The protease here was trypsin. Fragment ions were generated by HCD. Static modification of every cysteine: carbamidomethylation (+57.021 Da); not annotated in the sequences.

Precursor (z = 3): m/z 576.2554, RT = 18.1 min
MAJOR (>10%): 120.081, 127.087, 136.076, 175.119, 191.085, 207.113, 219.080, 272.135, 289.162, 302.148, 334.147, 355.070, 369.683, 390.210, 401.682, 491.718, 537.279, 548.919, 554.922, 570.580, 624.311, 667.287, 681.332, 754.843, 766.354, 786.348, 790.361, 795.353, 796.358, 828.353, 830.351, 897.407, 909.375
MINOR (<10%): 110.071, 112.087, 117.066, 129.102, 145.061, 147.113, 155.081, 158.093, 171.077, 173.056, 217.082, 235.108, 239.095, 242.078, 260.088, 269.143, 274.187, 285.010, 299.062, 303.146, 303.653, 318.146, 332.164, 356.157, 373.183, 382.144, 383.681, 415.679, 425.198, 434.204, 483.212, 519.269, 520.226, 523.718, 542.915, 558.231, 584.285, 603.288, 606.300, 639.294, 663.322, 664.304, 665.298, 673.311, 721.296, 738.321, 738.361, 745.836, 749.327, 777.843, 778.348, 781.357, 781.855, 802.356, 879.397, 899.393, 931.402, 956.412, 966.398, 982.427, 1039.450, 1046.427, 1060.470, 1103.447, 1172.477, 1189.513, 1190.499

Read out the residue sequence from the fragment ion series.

From precursor m/z 576.2554 and charge 3+, the neutral mass comes to 1725.744 Da.

y-ion ladder, read starting at the C-terminus, from H2O plus a proton (19.018):
y1 175.119: +156.101 = R
y2 289.162: +114.043 = N
y3 390.210: +101.048 = T
y4 537.279: +147.069 = F
y5 624.311: +87.032 = S
y6 681.332: +57.021 = G
y7 796.358: +115.026 = D
y8 897.407: +101.049 = T
y9 1060.470: +163.063 = Y
y10 1189.513: +129.043 = E
Last y ion to whole peptide (MH+): 537.24 = a gap that this step does not resolve

Starting from a proton (1.007), the b series reads from the N-terminus:
b2 219.080: +218.073 = a gap (could be A + M(+15.99), or M + S, in either order)
b3 382.144: +163.064 = Y
b5 667.287: +285.143 = a gap (could be E + R, or V + W, in either order)
b6 830.351: +163.064 = Y
b7 931.402: +101.051 = T
b8 1046.427: +115.025 = D
b9 1103.447: +57.020 = G

The complement of y 1189.513 lies 156.10 from b 382.144: R

The steps fix <gap 218.073>YREYTDGSFTNR, where a mass stands for residues that they leave open.

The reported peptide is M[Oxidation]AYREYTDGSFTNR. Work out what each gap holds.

Gap 218.073 -> M[Oxidation]A (218.073)
Whole peptide: calculated 1725.742 Da, measured 1725.744.

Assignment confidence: near certain, 99%
Interpreted peaks: 175.12 is y1; 289.16 is y2; 390.21 is y3; 537.28 is y4; 269.14 is y4++; 624.31 is y5; 681.33 is y6; 796.36 is y7; 897.41 is y8; 1060.47 is y9; 1189.51 is y10; 673.31 is y11++; 754.84 is y12++; 790.36 is y13++; 219.08 is b2; 382.14 is b3; 667.29 is b5; 334.15 is b5++; 830.35 is b6; 415.68 is b6++; 931.40 is b7; 1046.43 is b8; 523.72 is b8++; 1103.45 is b9; 158.09 is y1-NH3; 272.14 is y2-NH3; 373.18 is y3-NH3; 519.27 is y4-H2O; 606.30 is y5-H2O; 303.65 is y5-H2O++; 663.32 is y6-H2O; 664.30 is y6-NH3; 332.16 is y6-H2O++; 778.35 is y7-H2O; 879.40 is y8-H2O; 745.84 is y12-H2O++; 781.36 is y13-H2O++; 781.86 is y13-NH3++; 155.08 is b2-CH4SO; 318.15 is b3-CH4SO; 603.29 is b5-CH4SO; 766.35 is b6-CH4SO; 982.43 is b8-CH4SO; 1039.45 is b9-CH4SO; 1172.48 is b10-H2O; 191.09 is a2; 639.29 is a5; 802.36 is a6; 554.92 is p-CH4SO+++; 570.58 is p-NH3+++; 117.07 is internal-GS-CO; 145.06 is internal-GS; 173.06 is internal-DG; 207.11 is internal-AY-CO; 217.08 is internal-TD; 235.11 is internal-AY; 242.08 is internal-DGS-H2O; 260.09 is internal-DGS; 112.09 is immonium R-NH3; 120.08 is immonium F; 136.08 is immonium Y